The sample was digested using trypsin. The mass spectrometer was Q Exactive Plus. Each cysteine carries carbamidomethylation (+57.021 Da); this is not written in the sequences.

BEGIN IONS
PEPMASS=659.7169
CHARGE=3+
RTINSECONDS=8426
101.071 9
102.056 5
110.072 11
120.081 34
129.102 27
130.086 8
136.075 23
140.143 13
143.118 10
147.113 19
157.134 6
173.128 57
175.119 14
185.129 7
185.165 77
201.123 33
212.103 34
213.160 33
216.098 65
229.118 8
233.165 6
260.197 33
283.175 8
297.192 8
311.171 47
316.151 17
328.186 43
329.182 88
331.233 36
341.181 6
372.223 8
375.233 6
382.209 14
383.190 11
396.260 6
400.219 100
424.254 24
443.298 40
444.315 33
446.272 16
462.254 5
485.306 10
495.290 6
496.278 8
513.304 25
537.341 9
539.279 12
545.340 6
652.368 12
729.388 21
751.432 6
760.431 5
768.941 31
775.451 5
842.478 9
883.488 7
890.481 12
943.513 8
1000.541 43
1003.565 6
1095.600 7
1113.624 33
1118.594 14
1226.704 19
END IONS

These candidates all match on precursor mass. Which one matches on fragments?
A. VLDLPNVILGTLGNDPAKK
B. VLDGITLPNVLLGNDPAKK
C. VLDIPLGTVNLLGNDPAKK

(A)
Series b and y, matched ions: 13 for A, 6 for B and 7 for C.

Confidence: high, 99%
Fragment ions: 147.113 y1, 443.298 y4, 729.388 y7, 842.478 y8, 943.513 y9, 1000.541 y10, 1113.624 y11, 1226.704 y12, 768.941 y15^2, 213.160 b2, 328.186 b3, 652.368 b6, 751.432 b7, 129.102 y1-H2O, 130.086 y1-NH3, 760.431 y15-NH3^2, 185.165 a2, 297.192 int PAK, 311.171 int PNV, 329.182 int GTLG, 424.254 int LPNV, 537.341 int PNVIL